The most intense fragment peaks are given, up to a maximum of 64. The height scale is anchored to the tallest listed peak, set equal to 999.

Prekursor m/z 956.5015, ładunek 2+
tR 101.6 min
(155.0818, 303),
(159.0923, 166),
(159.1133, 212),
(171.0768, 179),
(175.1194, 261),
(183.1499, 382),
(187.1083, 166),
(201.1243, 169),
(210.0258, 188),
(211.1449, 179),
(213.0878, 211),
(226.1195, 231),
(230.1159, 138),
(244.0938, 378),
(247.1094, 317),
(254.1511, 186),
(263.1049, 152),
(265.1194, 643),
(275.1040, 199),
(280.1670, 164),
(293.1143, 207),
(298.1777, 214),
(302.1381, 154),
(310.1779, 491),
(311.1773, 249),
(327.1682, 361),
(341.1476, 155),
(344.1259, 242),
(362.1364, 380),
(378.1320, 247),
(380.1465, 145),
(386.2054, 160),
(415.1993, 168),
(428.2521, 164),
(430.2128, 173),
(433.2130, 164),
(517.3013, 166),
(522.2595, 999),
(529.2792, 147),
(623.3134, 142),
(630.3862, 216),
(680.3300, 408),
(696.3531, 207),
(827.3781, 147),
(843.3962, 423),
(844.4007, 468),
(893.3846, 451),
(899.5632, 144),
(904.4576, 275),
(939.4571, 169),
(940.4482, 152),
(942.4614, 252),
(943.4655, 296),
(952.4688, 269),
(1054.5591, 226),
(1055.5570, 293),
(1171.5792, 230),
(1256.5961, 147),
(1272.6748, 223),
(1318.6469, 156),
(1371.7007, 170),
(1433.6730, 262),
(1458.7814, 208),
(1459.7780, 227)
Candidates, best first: {"DQPLSVDEEGLVLLEQK": "good"}
Calculated monoisotopic mass: 1910.9837 Da
Bond coverage: 7 of 16
Source protein: Laminin subunit gamma-2 (LAMC2, Q13753)
Neutral mass: 1910.988 Da
Residues the ladder does not order: D1-Q2, S5-V6, D7-E9, G10-V12, L14-K17
Fragment ions: 517.30 (y4), 630.39 (y5 +L), 899.56 (y8 +GLV), 1272.67 (y11 +DEE), 1458.78 (y13 +SV), 244.09 (b2 +DQ), 341.15 (b3 +P), 386.21 (y3-H2O), 623.31 (b6-NH3), 1459.78 (y13+i)

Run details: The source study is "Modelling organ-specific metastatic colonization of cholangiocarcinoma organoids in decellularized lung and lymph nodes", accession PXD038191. Sample species: Homo sapiens. Sample details: material: decellularized lung tissue. Proteins were digested with trypsin. Instrument: Orbitrap Fusion Lumos (fragmentation by HCD).